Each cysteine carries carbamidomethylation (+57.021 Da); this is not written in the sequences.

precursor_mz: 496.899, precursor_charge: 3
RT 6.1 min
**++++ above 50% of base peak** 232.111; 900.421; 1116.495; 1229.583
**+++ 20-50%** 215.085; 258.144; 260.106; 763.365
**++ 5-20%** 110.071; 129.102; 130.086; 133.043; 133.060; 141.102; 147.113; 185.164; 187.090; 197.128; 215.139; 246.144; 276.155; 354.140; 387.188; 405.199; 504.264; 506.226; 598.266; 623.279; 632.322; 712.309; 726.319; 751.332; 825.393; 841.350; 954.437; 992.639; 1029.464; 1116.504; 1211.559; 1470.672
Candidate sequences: {"CVISEHMQVEEK": "very high, 99%"}
Chemical formula: C61H101N17O22S2 | Calculated mass: 1487.6749 Da | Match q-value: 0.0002 | Observed mass: 1487.675 Da
Peak identities: 110.071 immonium H, 129.102 y1-H2O, 130.086 y1-NH3, 133.043 a1, 147.113 y1, 232.111 a2, 258.144 y2-H2O, 260.106 b2, 276.155 y2, 354.140 int SEH, 387.188 y3-H2O, 405.199 y3, 504.264 y4, 506.226 y8-H2O^2, 598.266 b10-H2O^2, 632.322 y5, 726.319 b6, 763.365 y6, 900.421 y7, 1029.464 y8, 1116.495 y9, 1211.559 y10-H2O, 1229.583 y10

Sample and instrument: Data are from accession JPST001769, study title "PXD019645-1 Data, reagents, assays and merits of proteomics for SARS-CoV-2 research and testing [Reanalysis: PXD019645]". Proteolytic enzyme: trypsin. The data come from Orbitrap Fusion Lumos.